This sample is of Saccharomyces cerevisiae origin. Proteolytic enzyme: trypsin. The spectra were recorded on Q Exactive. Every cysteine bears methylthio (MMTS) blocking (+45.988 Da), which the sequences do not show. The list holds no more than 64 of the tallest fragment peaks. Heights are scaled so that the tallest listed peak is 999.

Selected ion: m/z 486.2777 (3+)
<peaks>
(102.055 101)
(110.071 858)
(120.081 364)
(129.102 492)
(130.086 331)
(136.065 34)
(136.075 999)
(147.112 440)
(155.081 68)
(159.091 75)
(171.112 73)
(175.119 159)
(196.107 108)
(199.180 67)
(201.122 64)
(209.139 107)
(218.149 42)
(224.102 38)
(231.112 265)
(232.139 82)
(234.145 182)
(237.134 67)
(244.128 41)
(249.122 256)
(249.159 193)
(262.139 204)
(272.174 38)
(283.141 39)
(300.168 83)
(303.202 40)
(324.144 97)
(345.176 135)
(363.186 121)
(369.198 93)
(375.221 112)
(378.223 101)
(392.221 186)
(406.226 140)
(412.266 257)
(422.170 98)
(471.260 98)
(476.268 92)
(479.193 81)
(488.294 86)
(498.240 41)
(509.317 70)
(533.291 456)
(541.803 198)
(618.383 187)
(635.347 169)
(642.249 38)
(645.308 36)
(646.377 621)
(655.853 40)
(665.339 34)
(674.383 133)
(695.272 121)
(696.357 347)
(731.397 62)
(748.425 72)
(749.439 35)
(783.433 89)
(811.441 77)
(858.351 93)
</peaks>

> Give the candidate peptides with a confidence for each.
RLAAPHHWLLDK (confidence 0.99)

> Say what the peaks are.
110.071 is H immonium | 129.102 is y1-H2O | 130.086 is y1-NH3 | 147.112 is y1 | 159.091 is W immonium | 244.128 is y2-H2O | 262.139 is y2 | 272.174 is int. WL-CO | 300.168 is int. WL | 324.144 is int. HW | 375.221 is y3 | 392.221 is b7(2+) | 406.226 is y6(2+) | 412.266 is b4 | 509.317 is b5 | 533.291 is b9-NH3(2+) | 541.803 is b9(2+) | 618.383 is a6 | 646.377 is b6 | 655.853 is b11(2+) | 674.383 is y5 | 783.433 is b7 | 811.441 is y6